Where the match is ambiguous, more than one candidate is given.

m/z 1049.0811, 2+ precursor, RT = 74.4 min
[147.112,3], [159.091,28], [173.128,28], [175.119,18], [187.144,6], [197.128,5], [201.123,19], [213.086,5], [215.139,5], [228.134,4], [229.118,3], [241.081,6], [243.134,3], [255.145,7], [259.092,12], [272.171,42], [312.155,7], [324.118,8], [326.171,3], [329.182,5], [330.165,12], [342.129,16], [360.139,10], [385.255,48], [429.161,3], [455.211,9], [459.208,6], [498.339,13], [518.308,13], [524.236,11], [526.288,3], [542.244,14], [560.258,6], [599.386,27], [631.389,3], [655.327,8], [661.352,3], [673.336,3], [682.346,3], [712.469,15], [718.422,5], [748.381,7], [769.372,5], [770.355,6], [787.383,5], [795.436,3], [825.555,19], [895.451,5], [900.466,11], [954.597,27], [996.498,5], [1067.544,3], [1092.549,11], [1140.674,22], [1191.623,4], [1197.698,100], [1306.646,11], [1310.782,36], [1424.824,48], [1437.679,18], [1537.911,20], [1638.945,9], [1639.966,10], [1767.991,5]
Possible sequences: unidentified
Precursor neutral mass: 2096.148 Da

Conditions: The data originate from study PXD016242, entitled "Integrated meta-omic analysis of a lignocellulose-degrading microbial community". Cells separated from substrate by centrifugation, bead-beating lysis, SDS-PAGE with each lane cut into 16 slices, in-gel trypsin digestion, C18 desalting; nanoLC-MS/MS on Q Exactive, 90 min gradient, data-dependent top-10, label-free quantification. Recorded for this sample: organism: SEM1b microbial consortium (Ruminiclostridium thermocellum, Coprothermobacter proteolyticus, Methanothermobacter thermautotrophicus and others); material: cells from culture; medium: spruce cellulose medium; time: 18 h. Digestion was done with trypsin. Instrument and fragmentation method: Q Exactive, HCD.